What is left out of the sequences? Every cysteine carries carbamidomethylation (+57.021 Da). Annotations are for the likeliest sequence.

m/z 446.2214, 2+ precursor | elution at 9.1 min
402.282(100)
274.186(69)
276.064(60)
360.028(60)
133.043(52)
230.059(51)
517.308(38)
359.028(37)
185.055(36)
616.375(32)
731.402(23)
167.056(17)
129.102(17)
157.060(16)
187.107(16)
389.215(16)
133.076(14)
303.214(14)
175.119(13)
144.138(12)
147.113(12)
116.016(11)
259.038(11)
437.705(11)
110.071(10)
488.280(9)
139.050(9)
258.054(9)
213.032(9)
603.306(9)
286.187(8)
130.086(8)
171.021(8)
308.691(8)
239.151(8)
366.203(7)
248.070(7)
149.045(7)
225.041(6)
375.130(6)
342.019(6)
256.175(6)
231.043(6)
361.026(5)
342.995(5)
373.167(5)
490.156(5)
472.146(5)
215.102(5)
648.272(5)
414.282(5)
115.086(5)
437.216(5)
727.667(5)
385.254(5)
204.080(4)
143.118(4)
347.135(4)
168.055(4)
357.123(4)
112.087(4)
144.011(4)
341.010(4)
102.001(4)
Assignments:
112.087,imm R-17
129.102,y1-18
130.086,y1-17
133.043,a1
147.113,y1
187.107,int(DV-28)
215.102,int(DV)
248.070,a2
256.175,int(VR)
258.054,b2-18
276.064,b2
286.187,y2-17
303.214,y2
308.691,y5(2+)
347.135,a3
357.123,b3-18
366.203,y6(2+)
373.167,b6(2+)
375.130,b3
385.254,y3-17
402.282,y3
437.216,precursor-18(2+)
437.705,precursor-17(2+)
472.146,b4-18
490.156,b4
517.308,y4
616.375,y5
731.402,y6
Assignment: CDVDVRK (0.99)
Cleavages seen: 6 of 6
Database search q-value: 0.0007
Measured neutral mass: 890.428 Da

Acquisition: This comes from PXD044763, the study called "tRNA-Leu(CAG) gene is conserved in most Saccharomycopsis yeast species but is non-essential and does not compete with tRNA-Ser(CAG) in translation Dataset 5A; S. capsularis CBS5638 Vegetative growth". Sample from Saccharomycopsis capsularis. Proteins were cut into peptides with trypsin. Acquisition details: instrument Q Exactive, fragmentation HCD.